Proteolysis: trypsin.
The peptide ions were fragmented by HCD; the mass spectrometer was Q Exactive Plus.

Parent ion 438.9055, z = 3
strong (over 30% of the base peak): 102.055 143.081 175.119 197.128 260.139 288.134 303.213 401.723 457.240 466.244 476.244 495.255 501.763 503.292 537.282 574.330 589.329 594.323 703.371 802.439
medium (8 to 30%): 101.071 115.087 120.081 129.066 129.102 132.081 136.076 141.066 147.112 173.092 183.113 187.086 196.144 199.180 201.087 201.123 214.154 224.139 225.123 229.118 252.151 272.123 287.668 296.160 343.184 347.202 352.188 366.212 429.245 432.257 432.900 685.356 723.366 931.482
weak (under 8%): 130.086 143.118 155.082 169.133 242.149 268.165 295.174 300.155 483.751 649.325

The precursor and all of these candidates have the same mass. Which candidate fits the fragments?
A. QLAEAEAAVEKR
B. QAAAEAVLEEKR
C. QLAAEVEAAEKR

It's C: QLAAEVEAAEKR. Matched ions (b and y): 8 for A, 3 for B and 16 for C.

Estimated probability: 99%
Peak labels: {"703.371": "y6", "574.330": "y5", "495.255": "b5-18", "102.055": "immonium E", "503.292": "y4", "401.723": "y7^2", "457.240": "y8-18^2", "501.763": "y9^2", "175.119": "y1", "537.282": "y10^2", "303.213": "y2", "143.081": "int(AA)", "802.439": "y7", "466.244": "y8^2", "594.323": "b6-18", "201.087": "int(AE)", "201.123": "int(EV-28)", "214.154": "a2", "287.668": "y5^2", "272.123": "int(AAE)", "296.160": "b3-17", "115.087": "int(AA-28)", "432.900": "precursor-18^3", "343.184": "y6-18^2", "366.212": "b4-18", "432.257": "y3", "352.188": "y6^2", "723.366": "b7-18", "173.092": "int(AE-28)", "229.118": "int(EV)", "685.356": "y6-18", "101.071": "a1", "224.139": "b2-18", "931.482": "y8", "225.123": "b2-17", "252.151": "y4^2", "242.149": "b2", "300.155": "int(AEV)", "295.174": "b3-18"}